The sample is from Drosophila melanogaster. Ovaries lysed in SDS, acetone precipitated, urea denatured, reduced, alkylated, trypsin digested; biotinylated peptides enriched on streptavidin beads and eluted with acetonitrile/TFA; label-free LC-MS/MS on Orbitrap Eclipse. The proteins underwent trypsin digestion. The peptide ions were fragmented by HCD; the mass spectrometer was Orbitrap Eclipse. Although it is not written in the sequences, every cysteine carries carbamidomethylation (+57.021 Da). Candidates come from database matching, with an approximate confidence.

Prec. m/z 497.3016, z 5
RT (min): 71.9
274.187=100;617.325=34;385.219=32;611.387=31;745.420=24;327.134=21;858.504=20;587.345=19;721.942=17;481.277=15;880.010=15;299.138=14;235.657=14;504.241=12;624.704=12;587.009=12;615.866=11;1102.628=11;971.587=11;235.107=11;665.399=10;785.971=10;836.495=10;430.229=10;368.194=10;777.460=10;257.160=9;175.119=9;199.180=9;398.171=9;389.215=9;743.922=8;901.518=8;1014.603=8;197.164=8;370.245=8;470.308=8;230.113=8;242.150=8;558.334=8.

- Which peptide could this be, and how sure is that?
  KQQILLSTQLVKMILKIDDVR (confidence 99%)

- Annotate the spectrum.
  175.119: y1, 230.113: TQ internal, 242.150: QI internal, 257.160: b2, 274.187: y2, 368.194: b3-NH3, 385.219: b3, 389.215: y3, 430.229: LSTQ internal, 481.277: b4-NH3, 504.241: y4, 587.009: y15^3, 587.345: y15^3 M+1, 611.387: b5, 615.866: y10^2, 617.325: y5, 624.704: y16^3, 665.399: y11^2, 721.942: y12^2, 745.420: y6, 777.460: y13-NH3^2, 785.971: y13^2, 836.495: y14^2, 858.504: y7, 880.010: y15^2, 971.587: y8, 1102.628: y9